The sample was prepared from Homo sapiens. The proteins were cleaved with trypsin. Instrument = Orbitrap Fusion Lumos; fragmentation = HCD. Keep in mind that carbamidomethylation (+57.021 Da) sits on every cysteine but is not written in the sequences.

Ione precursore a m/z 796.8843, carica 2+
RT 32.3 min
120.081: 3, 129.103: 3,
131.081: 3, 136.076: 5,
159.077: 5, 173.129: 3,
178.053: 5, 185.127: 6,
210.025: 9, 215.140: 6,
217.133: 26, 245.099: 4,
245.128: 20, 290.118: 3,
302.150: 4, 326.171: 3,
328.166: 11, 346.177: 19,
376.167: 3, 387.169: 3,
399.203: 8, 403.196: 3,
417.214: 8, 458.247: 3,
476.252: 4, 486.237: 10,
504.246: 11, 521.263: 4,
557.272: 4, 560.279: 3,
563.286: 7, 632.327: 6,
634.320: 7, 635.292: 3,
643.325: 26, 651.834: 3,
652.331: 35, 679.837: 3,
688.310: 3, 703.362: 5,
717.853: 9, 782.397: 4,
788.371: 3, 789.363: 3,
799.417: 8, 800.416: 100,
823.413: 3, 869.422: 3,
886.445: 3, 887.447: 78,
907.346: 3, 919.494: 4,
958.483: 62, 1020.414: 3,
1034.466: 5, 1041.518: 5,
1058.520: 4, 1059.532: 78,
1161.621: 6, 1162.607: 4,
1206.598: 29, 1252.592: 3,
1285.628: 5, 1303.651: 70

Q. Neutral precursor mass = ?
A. 1591.754 Da, which is the difference m/z − 1.00728 multiplied by 2.

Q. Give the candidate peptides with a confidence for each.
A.
- SAMPFTASPASSTTAR[Label:13C(6)15N(4)] (confidence 99%)

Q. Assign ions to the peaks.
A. y8 (800.42) | y9 (887.45) | y11 (1059.53) | y13 (1303.65) | y10 (958.48) | y13++ (652.33) | y12 (1206.60) | y13-H2O++ (643.33) | int PF-CO (217.13) | int PF (245.13) | int PFT (346.18) | int PFTAS (504.25) | int PFT-H2O (328.17) | y14++ (717.85) | int PFTA (417.21) | y1 (185.13) | y6 (632.33) | y11-H2O (1041.52) | b2 (159.08) | y7 (703.36) | y11-H2O++ (521.26) | y8-H2O (782.40) | b7-H2O (688.31) | imm(F) (120.08) | precursor-NH3++ (788.37) | b4 (387.17) | int MPF (376.17) | b6 (635.29) | a2 (131.08) | b3 (290.12)

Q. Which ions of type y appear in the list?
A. y1, y6, y7, y8, y9, y10, y11, y12, y13 and y14.

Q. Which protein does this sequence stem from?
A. PDZ and LIM domain protein 1 (PDLIM1, O00151), residues 123 to 138.